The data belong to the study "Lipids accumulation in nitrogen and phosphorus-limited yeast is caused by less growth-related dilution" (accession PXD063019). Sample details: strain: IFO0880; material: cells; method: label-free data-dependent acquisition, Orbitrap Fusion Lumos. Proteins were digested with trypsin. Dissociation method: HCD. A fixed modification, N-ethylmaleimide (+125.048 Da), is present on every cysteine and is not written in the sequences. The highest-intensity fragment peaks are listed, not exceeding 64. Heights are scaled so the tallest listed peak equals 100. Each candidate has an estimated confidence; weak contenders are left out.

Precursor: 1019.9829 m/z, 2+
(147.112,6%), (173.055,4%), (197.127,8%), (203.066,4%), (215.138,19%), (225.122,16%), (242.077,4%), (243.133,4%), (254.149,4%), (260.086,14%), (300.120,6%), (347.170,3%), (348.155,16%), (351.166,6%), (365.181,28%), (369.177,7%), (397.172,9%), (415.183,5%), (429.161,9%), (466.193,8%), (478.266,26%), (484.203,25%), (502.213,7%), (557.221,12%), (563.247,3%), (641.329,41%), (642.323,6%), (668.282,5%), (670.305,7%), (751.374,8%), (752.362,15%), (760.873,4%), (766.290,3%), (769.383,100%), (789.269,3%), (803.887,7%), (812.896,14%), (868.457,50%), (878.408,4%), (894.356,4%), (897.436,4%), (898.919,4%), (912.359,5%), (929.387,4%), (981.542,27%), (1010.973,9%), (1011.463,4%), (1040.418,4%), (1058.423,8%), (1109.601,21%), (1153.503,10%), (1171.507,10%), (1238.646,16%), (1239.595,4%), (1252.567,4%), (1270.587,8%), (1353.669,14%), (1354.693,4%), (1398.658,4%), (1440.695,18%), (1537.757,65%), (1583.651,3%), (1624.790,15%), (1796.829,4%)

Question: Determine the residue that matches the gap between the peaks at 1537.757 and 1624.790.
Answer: Difference 87.033, in line with serine (S) (residue mass 87.032).

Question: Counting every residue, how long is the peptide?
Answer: 17 amino acid residues.

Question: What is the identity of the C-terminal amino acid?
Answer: Residue: lysine (K).

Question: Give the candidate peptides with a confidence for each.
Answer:
#1 ELGDSPSDEQIVQYIW(diox)K 90%

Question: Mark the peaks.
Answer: y1 147.112, int. GD 173.055, int. DS 203.066, a2 215.138, b2-18 225.122, int. GDS-18 242.077, b2 243.133, int. GDS 260.086, int. DSP 300.120, y2-18 347.170, y2-17 348.155, y2 365.181, b4-18 397.172, b4 415.183, int. PSDE 429.161, y3 478.266, b5-18 484.203, b5 502.213, int. PSDEQ 557.221, y4 641.329, b7-18 668.282, int. PSDEQI 670.305, y5-17 752.362, y12-17(2+) 760.873, y5 769.383, y13-18(2+) 803.887, y13(2+) 812.896, y6 868.457, y15(2+) 898.919, b9-18 912.359, y7 981.542, p-18(2+) 1010.973, p-17(2+) 1011.463, b10-18 1040.418, b10 1058.423, y8 1109.601, b11-18 1153.503, b11 1171.507, y9 1238.646, b12-18 1252.567, b12 1270.587, y10 1353.669, b13 1398.658, y11 1440.695, y12 1537.757, y13 1624.790, y15 1796.829

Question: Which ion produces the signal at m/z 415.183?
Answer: mz=415.183; ion=b4; description=the first 4 residues (ELGD), charge 1+